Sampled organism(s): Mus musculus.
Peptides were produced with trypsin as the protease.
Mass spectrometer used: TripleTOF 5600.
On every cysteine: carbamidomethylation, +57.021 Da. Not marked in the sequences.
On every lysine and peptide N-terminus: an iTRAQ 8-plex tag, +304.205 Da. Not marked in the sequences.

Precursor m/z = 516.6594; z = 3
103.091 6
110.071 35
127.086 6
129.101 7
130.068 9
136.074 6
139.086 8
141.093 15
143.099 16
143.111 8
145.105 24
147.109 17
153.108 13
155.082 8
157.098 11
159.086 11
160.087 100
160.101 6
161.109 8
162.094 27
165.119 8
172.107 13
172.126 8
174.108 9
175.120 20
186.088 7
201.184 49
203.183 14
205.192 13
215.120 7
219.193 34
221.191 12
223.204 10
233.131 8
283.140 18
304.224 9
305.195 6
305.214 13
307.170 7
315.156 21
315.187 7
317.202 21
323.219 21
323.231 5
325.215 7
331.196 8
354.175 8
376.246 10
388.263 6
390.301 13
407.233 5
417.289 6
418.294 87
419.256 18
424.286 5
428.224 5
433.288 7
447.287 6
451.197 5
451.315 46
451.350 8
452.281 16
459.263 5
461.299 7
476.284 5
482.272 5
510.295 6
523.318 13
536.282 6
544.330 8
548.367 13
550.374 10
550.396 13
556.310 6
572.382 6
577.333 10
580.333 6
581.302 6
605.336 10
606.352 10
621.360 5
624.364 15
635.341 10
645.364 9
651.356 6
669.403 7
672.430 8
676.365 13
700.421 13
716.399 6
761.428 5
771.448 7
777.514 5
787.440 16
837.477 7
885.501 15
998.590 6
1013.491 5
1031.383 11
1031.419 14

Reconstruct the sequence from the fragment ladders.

Neutral precursor mass: 1546.956 Da, from m/z 516.6594 at charge 3+.

We read the y series from the C-terminus, starting from water plus a proton (19.018):
y1 451.315: +432.297 = K(+304.21)
y2 550.396: +99.081 = V
y4 777.514: +227.118 = tentatively L/I + N, or Q + V, order unknown
Step from the final y ion to the whole peptide (MH+): 770.45 = a gap, not read here

Here is the b series, read from the N-terminus and starting from a proton (1.007):
b1 418.294: +417.287 = L/I with the terminal +304.21
b3 572.382: +154.088 = tentatively G + P, order unknown
b4 700.421: +128.039 = Q
b5 771.448: +71.027 = A
b6 885.501: +114.053 = N
b7 998.590: +113.089 = L/I
From the last b ion to the whole peptide (MH+ - H2O): 531.36 = tentatively K(+304.21) + V, order unknown

These singly charged ions give only part of the sequence: L[154.088]QANLVK. Mass does not tell L from I, so L stands for either.

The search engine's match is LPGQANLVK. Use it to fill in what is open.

Gap 154.088 -> PG (154.074)
Calculated mass 1546.966 Da; observed 1546.956 Da.

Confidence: confident, 99%
Fragment assignments: b1 (418.294) | y1 (451.315) | b6 (885.501) | b4 (700.421) | cleaved tag (305.214) | a1 (390.301) | y2 (550.396) | a4 (672.430) | b5 (771.448) | b3 (572.382) | b7 (998.590) | y4 (777.514)